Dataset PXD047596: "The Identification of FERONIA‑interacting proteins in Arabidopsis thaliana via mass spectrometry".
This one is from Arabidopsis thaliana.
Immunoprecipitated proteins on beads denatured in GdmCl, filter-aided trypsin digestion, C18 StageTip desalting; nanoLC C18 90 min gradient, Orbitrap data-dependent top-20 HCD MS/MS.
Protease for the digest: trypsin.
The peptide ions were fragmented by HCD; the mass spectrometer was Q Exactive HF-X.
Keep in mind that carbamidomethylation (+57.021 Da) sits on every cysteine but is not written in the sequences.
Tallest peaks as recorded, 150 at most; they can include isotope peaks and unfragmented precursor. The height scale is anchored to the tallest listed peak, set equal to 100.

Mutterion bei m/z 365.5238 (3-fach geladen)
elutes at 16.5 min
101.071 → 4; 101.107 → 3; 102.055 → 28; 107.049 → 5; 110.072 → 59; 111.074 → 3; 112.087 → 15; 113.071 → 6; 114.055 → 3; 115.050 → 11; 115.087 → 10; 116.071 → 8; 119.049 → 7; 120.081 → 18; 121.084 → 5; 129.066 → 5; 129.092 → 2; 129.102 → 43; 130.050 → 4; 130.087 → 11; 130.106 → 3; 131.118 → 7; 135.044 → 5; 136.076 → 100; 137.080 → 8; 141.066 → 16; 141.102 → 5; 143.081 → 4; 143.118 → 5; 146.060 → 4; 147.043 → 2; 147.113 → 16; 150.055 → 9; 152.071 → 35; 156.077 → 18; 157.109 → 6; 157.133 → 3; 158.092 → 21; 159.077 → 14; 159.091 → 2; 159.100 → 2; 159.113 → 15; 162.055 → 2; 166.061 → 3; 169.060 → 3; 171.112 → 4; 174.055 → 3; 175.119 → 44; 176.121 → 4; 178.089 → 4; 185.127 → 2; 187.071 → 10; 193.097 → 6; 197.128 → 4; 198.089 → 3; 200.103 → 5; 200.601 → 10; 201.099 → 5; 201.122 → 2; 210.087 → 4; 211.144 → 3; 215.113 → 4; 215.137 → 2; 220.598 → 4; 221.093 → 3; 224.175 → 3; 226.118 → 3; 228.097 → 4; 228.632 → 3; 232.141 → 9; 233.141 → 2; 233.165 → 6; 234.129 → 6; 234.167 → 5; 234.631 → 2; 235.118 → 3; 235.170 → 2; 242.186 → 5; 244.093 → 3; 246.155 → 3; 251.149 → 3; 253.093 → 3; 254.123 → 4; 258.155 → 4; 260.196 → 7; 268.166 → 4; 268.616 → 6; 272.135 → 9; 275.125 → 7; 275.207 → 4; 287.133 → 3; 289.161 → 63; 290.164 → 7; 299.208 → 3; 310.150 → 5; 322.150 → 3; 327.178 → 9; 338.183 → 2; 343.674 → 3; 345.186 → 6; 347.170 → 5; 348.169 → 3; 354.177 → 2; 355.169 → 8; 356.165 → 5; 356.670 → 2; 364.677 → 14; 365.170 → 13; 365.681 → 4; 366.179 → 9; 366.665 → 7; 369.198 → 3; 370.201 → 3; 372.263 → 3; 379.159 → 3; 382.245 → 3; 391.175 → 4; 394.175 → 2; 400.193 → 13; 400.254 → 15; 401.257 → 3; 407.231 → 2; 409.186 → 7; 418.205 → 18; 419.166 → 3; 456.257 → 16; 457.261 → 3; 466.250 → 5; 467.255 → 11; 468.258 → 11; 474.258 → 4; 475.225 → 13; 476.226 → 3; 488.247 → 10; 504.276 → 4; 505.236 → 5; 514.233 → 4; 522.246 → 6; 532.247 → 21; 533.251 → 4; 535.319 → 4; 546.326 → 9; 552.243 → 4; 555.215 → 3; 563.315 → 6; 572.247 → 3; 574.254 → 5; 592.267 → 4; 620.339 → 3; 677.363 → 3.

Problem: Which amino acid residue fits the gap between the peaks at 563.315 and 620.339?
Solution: Subtraction gives 57.024, which matches the residue mass of glycine (G) (57.021).

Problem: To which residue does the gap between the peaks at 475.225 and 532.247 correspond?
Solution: Delta = 57.022; match: glycine (G) (residue mass 57.021).

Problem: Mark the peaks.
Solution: 101.107 [a1], 102.055 [immonium E], 112.087 [immonium R-17], 136.076 [immonium Y], 137.080 [immonium Y 13C], 157.109 [y1-18], 158.092 [y1-17], 175.119 [y1], 176.121 [y1 13C], 200.601 [y4-18^2+], 215.113 [y2-17], 224.175 [b2-18], 232.141 [y2], 242.186 [b2], 244.093 [internal-GGE], 272.135 [y3-17], 289.161 [y3], 290.164 [y3 13C], 372.263 [a4], 379.159 [internal-TGYG], 382.245 [b4-18], 400.193 [y4-18], 400.254 [b4], 401.257 [b4 13C], 418.205 [y4], 475.225 [y5], 476.226 [y5 13C], 514.233 [y6-18], 532.247 [y6], 533.251 [y6 13C], 535.319 [a5], 563.315 [b5], 620.339 [b6], 677.363 [b7]

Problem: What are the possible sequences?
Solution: KLTGYGGEGGR
Est. probability: 99%
Alternatives: none close

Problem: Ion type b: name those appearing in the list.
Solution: b2, b4, b5, b6 and b7.

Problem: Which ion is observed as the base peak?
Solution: Ion immonium Y is the peak at m/z 136.076: the immonium ion of tyrosine.

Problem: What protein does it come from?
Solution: Jacalin-related lectin 23 (JAL23, O80948), residues 7 to 17 (other genes whose proteins hold it: 2).

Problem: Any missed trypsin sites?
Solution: 1 left uncut: after K1.